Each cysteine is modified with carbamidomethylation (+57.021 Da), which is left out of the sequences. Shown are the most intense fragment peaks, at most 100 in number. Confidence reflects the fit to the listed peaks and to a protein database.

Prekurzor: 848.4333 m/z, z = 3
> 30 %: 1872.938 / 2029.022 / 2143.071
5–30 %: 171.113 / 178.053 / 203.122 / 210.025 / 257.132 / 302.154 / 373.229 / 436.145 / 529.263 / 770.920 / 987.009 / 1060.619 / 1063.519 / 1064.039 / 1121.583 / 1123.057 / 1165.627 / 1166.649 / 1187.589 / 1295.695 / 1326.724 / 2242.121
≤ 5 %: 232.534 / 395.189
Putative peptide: VAMVNGVSMDNVEHAFAVQQLRK (confidence 90%)
Modifications: none; Monoisotopic mass: 2542.2784 Da; Precursor mass error: -0.1 ppm; Bonds covered: 7 of 22; Protein: Tight junction protein 1 (Tjp1, P39447); Protein positions: 75-97; Species: Mus musculus; Order not shown by the fragments: V1-A2, G6-V7, S8-V12, E13-H14, A15-K23
Ion assignments:
1060.619 → y9
1326.724 → y11 +EH
1872.938 → y16
2029.022 → y18 +GV
2143.071 → y19 +N
2242.121 → y20 +V
1121.583 → y20++
171.113 → b2 +VA
302.154 → b3 +M
1063.519 → y19-NH3++

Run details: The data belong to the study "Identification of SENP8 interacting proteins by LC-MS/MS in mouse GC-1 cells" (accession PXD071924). This one is from Mus musculus. Sample conditions: strain: GC-1 spermatogonial cell line; material: cell lysate; genotype: Flag-SENP8 overexpression; extract: anti-Flag immunoprecipitation, in-gel digest. Proteins were proteolysed with trypsin. The mass spectrometer used for acquisition was Orbitrap Fusion Lumos. Fragment peaks have been charge-reduced to 1+ wherever their charge could be determined.